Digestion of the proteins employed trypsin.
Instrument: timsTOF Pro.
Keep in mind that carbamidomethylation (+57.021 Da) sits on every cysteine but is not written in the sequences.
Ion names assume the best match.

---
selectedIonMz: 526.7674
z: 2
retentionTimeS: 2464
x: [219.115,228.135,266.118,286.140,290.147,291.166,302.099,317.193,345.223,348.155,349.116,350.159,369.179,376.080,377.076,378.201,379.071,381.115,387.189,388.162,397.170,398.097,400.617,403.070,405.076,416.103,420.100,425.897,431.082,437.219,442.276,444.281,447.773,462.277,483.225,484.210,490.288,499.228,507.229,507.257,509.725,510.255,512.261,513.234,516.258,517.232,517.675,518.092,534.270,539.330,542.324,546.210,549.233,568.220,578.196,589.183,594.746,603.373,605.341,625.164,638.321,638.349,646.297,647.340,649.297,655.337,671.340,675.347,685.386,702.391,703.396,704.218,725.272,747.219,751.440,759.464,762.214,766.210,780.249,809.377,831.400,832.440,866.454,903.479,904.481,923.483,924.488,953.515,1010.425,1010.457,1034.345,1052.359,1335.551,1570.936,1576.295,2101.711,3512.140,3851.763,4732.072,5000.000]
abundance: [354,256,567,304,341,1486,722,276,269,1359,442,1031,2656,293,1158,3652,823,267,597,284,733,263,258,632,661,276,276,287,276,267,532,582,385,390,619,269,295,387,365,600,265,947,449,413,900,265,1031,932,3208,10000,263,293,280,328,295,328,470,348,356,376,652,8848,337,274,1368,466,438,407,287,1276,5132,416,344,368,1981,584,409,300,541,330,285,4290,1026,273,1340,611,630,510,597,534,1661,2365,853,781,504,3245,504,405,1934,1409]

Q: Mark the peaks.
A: 291.166 is y3, 378.201 is y4, 638.349 is y6, 751.440 is y7, 866.454 is y8, 923.483 is y9, 302.099 is b3, 675.347 is b6, 507.257 is y5-H2O, 397.170 is b4-H2O, 510.255 is b5-H2O, 831.400 is b8-H2O, 647.340 is a6, 286.140 is int. GDL, 924.488 is y9 13C

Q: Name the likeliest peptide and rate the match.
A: EGDLLFSSGK [secure, 99%]

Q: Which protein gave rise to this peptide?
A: Eukaryotic translation initiation factor 3 subunit I (IZO911_LOCUS13216, A0A818WZW5, Adineta steineri), residues 21 to 30 (not unique: other genes encoding it, 2).

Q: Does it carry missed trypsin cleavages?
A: None.

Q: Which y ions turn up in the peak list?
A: y3, y4, y6, y7, y8 and y9.